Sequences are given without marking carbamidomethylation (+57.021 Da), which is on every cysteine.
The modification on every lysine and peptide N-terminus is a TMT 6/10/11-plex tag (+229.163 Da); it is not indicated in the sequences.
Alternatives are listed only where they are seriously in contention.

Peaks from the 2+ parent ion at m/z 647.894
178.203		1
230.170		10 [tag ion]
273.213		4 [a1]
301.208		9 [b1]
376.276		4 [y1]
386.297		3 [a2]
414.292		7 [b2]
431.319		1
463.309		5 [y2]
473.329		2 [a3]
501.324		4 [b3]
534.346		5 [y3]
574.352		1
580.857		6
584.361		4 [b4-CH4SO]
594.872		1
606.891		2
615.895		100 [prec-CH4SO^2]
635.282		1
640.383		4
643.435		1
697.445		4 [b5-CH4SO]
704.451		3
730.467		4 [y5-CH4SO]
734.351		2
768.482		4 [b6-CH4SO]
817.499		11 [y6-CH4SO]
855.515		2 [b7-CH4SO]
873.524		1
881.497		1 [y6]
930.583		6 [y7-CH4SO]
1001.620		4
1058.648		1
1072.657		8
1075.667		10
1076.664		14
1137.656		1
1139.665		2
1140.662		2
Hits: {"AISM[+15.9949]LASK": "very high, 99%"}
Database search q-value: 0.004
Species: Mus musculus
Order not fixed by the main ion series: M4-L5

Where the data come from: This sample is of Mus musculus origin. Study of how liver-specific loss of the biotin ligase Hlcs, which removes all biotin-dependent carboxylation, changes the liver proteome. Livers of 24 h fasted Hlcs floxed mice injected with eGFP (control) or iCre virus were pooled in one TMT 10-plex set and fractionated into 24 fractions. Sample details: run type: fraction series; material: liver; genotype: Hlcs floxed; time: 24 h fasted; tmt mix: eGFP-injected control and iCre-injected Hlcs liver knockout; fraction: 11. Proteins were subjected to digestion with trypsin. Fragmentation: HCD; instrument: Orbitrap Fusion Lumos.